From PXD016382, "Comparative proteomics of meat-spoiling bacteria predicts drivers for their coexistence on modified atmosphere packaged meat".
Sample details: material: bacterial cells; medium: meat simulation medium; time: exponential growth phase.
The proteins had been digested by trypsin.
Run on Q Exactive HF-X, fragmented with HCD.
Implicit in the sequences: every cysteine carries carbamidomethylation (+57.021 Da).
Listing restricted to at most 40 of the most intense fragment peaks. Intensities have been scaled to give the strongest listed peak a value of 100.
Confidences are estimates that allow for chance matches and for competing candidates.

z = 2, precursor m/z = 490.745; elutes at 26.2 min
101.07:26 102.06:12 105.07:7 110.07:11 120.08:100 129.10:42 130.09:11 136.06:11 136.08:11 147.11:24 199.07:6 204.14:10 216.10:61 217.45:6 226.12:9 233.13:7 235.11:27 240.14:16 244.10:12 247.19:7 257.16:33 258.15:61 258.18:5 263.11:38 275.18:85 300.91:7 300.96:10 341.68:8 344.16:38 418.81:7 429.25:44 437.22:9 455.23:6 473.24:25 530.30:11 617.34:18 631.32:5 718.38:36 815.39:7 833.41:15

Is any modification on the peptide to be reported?
No, nothing to report.

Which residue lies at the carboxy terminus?
It is lysine (K).

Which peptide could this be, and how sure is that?
1. FDTSTPQGK: 99%

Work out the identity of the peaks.
Q immonium	101.07
F immonium	120.08
y1-H2O	129.10
y1-NH3	130.09
y1	147.11
y2	204.14
a2	235.11
b2	263.11
y4	429.25
y5	530.30
y6	617.34
y7	718.38
y8-H2O	815.39
y8	833.41